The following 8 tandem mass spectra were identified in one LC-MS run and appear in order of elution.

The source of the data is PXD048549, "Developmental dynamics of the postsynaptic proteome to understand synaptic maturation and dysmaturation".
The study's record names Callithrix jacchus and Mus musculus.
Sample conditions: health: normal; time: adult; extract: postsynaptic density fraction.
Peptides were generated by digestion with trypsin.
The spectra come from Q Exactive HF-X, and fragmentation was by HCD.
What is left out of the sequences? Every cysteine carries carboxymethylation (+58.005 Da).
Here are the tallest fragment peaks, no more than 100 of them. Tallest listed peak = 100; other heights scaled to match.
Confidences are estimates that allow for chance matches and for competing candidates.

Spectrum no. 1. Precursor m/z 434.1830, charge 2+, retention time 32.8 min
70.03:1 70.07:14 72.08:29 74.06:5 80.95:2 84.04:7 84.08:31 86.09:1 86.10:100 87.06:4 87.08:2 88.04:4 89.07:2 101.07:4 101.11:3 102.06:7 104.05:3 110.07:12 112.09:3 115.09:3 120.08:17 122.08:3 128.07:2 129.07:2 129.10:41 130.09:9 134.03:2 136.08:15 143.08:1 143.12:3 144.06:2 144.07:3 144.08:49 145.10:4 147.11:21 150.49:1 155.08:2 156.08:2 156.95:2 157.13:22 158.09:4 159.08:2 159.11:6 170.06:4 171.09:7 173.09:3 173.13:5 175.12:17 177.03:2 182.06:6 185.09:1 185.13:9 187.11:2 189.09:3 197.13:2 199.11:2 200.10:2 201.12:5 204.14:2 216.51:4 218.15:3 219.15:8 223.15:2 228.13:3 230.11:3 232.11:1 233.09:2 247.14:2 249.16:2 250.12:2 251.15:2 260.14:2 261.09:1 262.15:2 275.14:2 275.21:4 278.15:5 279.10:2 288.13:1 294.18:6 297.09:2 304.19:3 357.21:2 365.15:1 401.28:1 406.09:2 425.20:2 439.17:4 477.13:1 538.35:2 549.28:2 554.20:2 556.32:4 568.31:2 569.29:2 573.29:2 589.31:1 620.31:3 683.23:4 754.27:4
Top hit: LAEDCMK
Reliability: 0.90
Modified residues: only the fixed ones | Chemical formula: C34H58N8O14S2 | Backbone bonds with an ion: 6 of 6 | Measured neutral mass: 866.351 Da
Peak labels: 86.10 -> immonium L/I, 129.10 -> y1-H2O, 84.08 -> immonium K-NH3, 157.13 -> a2, 147.11 -> y1, 185.13 -> b2, 130.09 -> y1-NH3, 84.04 -> immonium E-H2O, 102.06 -> immonium E, 278.15 -> y2, 754.27 -> y6, 88.04 -> immonium D, 683.23 -> y5, 439.17 -> y3, 101.11 -> immonium K, 104.05 -> immonium M, 554.20 -> y4, 406.09 -> internal EDC, 260.14 -> y2-H2O, 477.13 -> internal AEDC

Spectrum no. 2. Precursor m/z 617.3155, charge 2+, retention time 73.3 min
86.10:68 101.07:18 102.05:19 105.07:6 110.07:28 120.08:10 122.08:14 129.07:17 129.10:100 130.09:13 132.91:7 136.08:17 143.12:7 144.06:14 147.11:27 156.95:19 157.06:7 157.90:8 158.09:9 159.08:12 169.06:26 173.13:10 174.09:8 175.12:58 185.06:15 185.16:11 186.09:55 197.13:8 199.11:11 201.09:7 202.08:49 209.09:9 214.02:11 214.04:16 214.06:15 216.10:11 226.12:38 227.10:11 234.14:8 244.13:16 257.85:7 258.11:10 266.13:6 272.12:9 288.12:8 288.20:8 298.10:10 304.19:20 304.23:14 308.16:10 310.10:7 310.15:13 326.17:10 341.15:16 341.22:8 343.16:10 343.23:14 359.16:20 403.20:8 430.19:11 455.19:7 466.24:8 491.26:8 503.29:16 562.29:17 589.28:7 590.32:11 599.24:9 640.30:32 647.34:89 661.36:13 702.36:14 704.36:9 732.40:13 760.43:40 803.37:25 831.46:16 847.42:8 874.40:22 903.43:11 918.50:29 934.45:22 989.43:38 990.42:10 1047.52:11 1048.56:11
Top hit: GQESAIGSGSAIR picked at isotope +1
Reliability: 0.99
Modified residues: none | Chemical formula: C49H85N17O20 | Backbone bonds with an ion: 10 of 12 | Measured neutral mass: 1232.616 Da (M+1 peak)
Peak labels: 647.34 -> y7, 86.10 -> immonium L/I, 175.12 -> y1, 186.09 -> b2, 202.08 -> internal GSG, 760.43 -> y8, 918.50 -> y10, 169.06 -> b2-NH3, 874.40 -> b10, 102.05 -> immonium E, 101.07 -> immonium Q, 831.46 -> y9, 503.29 -> y5, 590.32 -> y6, 216.10 -> internal GSA, 298.10 -> b3-NH3, 158.09 -> a2, 288.20 -> y2, 288.12 -> internal ESA, 455.19 -> b5-H2O

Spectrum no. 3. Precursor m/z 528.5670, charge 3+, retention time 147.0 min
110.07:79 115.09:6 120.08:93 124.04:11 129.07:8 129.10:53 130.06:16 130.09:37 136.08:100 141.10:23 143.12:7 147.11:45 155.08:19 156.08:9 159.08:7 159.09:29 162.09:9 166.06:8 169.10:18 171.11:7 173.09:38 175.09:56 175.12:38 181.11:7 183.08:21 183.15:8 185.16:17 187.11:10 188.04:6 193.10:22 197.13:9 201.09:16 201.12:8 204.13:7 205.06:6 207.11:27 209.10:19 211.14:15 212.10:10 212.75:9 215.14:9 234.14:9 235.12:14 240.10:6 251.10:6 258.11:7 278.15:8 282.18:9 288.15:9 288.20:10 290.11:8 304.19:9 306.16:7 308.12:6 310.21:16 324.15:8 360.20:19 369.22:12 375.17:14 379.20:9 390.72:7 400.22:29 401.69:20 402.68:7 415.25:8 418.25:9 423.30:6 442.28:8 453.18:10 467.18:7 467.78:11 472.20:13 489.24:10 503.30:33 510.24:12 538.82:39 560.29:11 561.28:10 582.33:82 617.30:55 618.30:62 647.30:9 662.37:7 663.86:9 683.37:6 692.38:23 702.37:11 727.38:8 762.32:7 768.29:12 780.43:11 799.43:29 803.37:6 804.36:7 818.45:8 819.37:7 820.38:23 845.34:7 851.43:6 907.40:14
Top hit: APHAEEWDHMTMK picked at isotope +1
Reliability: 0.95
Modified residues: none | Chemical formula: C68H99N19O21S2 | Backbone bonds with an ion: 8 of 12 | Measured neutral mass: 1582.679 Da (M+1 peak)
Peak labels: 110.07 -> immonium H, 129.10 -> y1-H2O, 147.11 -> y1, 130.09 -> y1-NH3, 159.09 -> immonium W, 141.10 -> a2, 169.10 -> b2, 510.24 -> y4, 647.30 -> y5, 379.20 -> y3, 288.15 -> b3-H2O, 278.15 -> y2, 324.15 -> y5++, 762.32 -> y6, 306.16 -> b3

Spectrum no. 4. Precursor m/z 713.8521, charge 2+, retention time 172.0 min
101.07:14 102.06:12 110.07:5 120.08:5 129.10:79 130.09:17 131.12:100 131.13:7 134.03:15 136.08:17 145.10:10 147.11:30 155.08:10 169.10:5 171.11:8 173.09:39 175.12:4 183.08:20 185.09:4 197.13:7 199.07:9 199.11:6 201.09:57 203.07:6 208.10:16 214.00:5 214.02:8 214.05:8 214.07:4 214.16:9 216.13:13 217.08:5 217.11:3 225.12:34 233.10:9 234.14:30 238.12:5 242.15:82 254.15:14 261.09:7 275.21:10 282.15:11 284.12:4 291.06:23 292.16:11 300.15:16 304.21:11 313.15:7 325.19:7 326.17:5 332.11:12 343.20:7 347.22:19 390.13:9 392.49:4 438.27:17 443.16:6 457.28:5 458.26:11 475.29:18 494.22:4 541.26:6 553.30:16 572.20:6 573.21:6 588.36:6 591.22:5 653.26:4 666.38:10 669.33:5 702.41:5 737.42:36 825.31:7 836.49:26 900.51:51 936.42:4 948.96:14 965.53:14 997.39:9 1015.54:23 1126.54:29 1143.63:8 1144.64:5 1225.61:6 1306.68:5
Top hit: EAVCEVALDYKK picked at isotope +1
Reliability: 0.99
Modified residues: only the fixed ones | Chemical formula: C62H100N14O22S | Backbone bonds with an ion: 10 of 11 | Measured neutral mass: 1425.690 Da (M+1 peak)
Peak labels: 129.10 -> y1-H2O, 201.09 -> b2, 173.09 -> a2, 737.42 -> y6, 147.11 -> y1, 1126.54 -> y9, 836.49 -> y7, 183.08 -> b2-H2O, 136.08 -> immonium Y, 438.27 -> y3, 130.09 -> y1-NH3, 300.15 -> b3, 553.30 -> y4, 965.53 -> y8, 102.06 -> a1, 282.15 -> b3-H2O, 275.21 -> y2, 666.38 -> y5, 390.13 -> internal VCE, 443.16 -> b4-H2O, 1225.61 -> y10, 572.20 -> b5-H2O

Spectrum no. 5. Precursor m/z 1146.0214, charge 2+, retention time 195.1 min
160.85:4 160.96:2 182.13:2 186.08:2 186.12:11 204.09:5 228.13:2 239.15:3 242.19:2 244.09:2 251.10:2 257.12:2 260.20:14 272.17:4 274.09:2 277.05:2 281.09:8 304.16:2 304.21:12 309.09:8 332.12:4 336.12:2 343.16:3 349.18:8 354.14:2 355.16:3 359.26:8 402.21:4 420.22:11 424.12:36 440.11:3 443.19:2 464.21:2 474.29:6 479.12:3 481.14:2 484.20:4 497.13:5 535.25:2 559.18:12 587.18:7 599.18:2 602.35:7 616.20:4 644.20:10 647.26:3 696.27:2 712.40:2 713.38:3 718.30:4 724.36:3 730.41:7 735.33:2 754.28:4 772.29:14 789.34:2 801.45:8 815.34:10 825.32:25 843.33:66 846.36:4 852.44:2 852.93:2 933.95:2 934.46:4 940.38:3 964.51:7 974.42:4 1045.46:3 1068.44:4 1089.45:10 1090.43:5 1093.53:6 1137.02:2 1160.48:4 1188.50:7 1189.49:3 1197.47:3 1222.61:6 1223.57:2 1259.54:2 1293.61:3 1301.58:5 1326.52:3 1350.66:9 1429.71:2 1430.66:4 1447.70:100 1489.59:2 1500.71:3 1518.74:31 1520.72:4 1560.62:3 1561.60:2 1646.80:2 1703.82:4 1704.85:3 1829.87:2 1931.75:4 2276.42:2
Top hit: FCDYGKAPGAEEYAQQDVLK picked at isotope +1
Reliability: 0.99
Modified residues: only the fixed ones | Chemical formula: C101H148N24O35S | Backbone bonds with an ion: 17 of 19 | Measured neutral mass: 2290.028 Da (M+1 peak)
Peak labels: 1447.70 -> y13, 843.33 -> b7, 424.12 -> b3, 1518.74 -> y14, 825.32 -> b7-H2O, 772.29 -> b6, 260.20 -> y2, 559.18 -> a4, 186.12 -> internal GK, 420.22 -> internal YGKA, 644.20 -> b5, 815.34 -> a7, 1350.66 -> y12, 309.09 -> b2, 801.45 -> y7, 359.26 -> y3, 281.09 -> a2, 349.18 -> internal YGK, 730.41 -> y6, 964.51 -> y8, 602.35 -> y5, 587.18 -> b4, 1093.53 -> y9, 1222.61 -> y10, 474.29 -> y4, 497.13 -> internal CDYG, 934.46 -> y17++ isotope, 1430.66 -> y13-NH3, 616.20 -> a5, 1068.44 -> b10, 484.20 -> internal PGAEE, 754.28 -> b6-H2O, 1931.75 -> b17, 1560.62 -> b14, 1500.71 -> y14-H2O, 647.26 -> internal PGAEEY, 724.36 -> y13++, 713.38 -> y6-NH3, 1293.61 -> y11, 1326.52 -> b12, 343.16 -> internal QDV, 440.11 -> internal CDY, 1197.47 -> b11, 940.38 -> b8, 1137.02 -> precursor-NH3++, 1489.59 -> b13, 933.95 -> y17++, 244.09 -> internal QD, 443.19 -> internal AQQD, 336.12 -> internal DYG, 712.40 -> y6-H2O, 277.05 -> internal CD, 1429.71 -> y13-H2O, 464.21 -> internal DYGK, 852.44 -> y16++, 257.12 -> internal QQ, 242.19 -> y2-H2O

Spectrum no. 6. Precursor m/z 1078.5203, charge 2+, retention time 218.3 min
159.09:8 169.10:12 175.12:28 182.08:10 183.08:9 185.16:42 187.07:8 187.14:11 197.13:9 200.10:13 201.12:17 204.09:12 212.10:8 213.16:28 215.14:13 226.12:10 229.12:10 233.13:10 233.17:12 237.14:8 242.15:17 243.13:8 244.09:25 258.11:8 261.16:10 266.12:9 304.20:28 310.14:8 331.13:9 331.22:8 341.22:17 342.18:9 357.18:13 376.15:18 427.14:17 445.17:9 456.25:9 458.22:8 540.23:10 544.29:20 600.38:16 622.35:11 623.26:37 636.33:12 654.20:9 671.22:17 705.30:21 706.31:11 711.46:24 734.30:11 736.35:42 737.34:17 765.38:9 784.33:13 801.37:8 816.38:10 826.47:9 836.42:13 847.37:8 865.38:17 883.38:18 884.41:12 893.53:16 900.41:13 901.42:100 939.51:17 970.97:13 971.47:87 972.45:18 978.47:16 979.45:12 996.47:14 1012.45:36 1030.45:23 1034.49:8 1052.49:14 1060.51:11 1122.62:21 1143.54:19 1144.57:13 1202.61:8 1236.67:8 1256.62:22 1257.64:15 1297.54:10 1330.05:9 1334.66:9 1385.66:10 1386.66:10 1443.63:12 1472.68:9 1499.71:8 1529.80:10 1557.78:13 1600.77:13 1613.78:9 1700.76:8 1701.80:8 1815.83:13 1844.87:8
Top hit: VIQDSNNELLEPVCHQLF
Reliability: 0.99
Modified residues: only the fixed ones | Chemical formula: C94H146N24O32S | Backbone bonds with an ion: 12 of 17 | Measured neutral mass: 2155.026 Da
Peak labels: 901.42 -> y7, 185.16 -> a2, 736.35 -> internal PVCHQL, 623.26 -> internal PVCHQ, 1012.45 -> y8-H2O, 213.16 -> b2, 1030.45 -> y8, 1256.62 -> y10, 705.30 -> y5, 544.29 -> y4, 1143.54 -> y9, 972.45 -> y16++, 883.38 -> b8-NH3, 427.14 -> internal CHQ, 341.22 -> b3, 996.47 -> b9-NH3, 900.41 -> b8, 357.18 -> internal IQD, 1815.83 -> y15, 884.41 -> y7-NH3, 1386.66 -> y11 isotope, 261.16 -> y2-H2O, 1385.66 -> y11, 1613.78 -> y13, 456.25 -> b4, 1334.66 -> b12-H2O, 331.13 -> internal QDS, 445.17 -> internal QDSN, 1499.71 -> y12, 1700.76 -> y14

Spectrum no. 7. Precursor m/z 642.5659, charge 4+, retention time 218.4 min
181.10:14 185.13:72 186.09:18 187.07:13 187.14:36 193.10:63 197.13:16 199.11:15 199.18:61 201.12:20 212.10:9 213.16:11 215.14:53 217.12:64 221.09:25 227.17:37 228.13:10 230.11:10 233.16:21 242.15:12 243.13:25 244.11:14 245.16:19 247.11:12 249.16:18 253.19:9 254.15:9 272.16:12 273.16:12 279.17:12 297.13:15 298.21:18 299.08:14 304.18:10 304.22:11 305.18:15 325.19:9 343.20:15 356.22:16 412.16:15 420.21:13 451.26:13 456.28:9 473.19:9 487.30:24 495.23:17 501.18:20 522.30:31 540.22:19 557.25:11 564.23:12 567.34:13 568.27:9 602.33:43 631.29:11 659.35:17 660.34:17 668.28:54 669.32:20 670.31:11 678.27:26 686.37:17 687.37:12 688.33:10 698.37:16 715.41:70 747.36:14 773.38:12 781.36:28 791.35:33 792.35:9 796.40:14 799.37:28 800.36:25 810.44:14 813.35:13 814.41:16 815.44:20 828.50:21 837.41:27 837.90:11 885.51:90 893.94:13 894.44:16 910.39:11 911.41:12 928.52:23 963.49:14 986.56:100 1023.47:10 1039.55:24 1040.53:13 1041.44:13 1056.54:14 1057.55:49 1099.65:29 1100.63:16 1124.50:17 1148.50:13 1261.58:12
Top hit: HCIQQILEAVLHCHQMGVVHR
Reliability: 0.90
Modified residues: only the fixed ones | Chemical formula: C109H175N35O31S3 | Backbone bonds with an ion: 11 of 20 | Measured neutral mass: 2566.234 Da
Peak labels: 668.28 -> b5, 781.36 -> b6, 837.41 -> y14++, 540.22 -> b4, 1124.50 -> y9, 698.37 -> y6, 894.44 -> b7, 412.16 -> b3, 299.08 -> b2, 963.49 -> y8, 567.34 -> y5, 893.94 -> y15++, 1261.58 -> y10, 631.29 -> y10++

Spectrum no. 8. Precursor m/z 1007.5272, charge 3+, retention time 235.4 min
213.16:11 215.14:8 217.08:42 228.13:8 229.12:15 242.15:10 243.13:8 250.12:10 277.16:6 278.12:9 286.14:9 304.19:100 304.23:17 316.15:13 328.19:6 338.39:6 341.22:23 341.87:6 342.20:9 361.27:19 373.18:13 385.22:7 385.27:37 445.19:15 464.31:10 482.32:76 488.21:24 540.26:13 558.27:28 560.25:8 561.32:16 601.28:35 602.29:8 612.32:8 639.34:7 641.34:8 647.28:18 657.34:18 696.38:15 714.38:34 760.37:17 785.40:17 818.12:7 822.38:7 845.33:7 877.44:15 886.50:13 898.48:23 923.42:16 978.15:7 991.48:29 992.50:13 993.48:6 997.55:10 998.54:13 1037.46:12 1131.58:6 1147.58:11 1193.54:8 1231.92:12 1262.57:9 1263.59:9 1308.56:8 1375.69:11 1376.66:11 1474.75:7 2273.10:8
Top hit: SEVELVQLVIDGVNYLIDCERRLER picked at isotope +2
Reliability: 0.90
Modified residues: only the fixed ones | Chemical formula: C130H216N36O44S | Backbone bonds with an ion: 8 of 24 | Measured neutral mass: 3019.560 Da (M+2 peak)
Peak labels: 217.08 -> b2, 558.27 -> b5, 898.48 -> b8, 657.34 -> b6, 785.40 -> b7, 445.19 -> b4, 540.26 -> b5-H2O, 316.15 -> b3, 998.54 -> b9 isotope, 997.55 -> b9, 639.34 -> b6-H2O